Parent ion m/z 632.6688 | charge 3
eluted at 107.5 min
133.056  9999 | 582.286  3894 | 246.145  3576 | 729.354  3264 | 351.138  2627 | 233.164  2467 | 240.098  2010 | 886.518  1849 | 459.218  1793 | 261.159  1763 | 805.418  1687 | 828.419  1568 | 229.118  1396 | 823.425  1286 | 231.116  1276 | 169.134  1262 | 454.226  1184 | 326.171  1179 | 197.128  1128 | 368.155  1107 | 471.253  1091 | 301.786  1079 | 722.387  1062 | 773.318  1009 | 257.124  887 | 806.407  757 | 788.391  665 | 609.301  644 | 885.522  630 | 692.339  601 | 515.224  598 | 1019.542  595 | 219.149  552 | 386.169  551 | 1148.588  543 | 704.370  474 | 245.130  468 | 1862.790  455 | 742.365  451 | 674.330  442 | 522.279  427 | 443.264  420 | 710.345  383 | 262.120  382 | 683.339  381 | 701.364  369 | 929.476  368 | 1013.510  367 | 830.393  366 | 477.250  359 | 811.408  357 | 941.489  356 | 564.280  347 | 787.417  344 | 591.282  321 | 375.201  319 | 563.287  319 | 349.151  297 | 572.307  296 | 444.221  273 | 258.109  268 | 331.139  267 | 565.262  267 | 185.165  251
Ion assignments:
y2: 246.145
b2: 261.159
b4: 522.279
b5: 609.301
b6: 722.387
b7: 823.425
b9: 1019.542
b10: 1148.588
y2-NH3: 229.118
b5-H2O: 591.282
b6-H2O: 704.370
b7-H2O: 805.418
b7-NH3: 806.407
a2: 233.164
internal PVE: 326.171
internal FNS-H2O: 331.139
internal FNS: 349.151
internal EQQ-H2O: 368.155
internal QFV: 375.201
internal EQQ: 386.169
internal PVEQ: 454.226
internal PVEQQ: 582.286
internal PVEQQF: 729.354
Match: LFFNSLTPVEQQFVIN, probability 0.99
PTMs: none
Calculated mass: 1894.9829 Da
Intensity explained: 43%
Backbone bonds with an ion: 8 of 15
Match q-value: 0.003
Protein: Catalase (SMACR_06468, A0A8S8ZN54)
Location: 484-499
Species: Sordaria macrospora
Measured neutral mass: 1894.985 Da
Order not fixed by the main ion series: L1-F2, F3-N4, P8-V9, Q11-V14, I15-N16

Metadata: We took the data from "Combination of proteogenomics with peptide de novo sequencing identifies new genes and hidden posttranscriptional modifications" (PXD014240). The sample was obtained from Sordaria macrospora. The digesting enzyme was trypsin.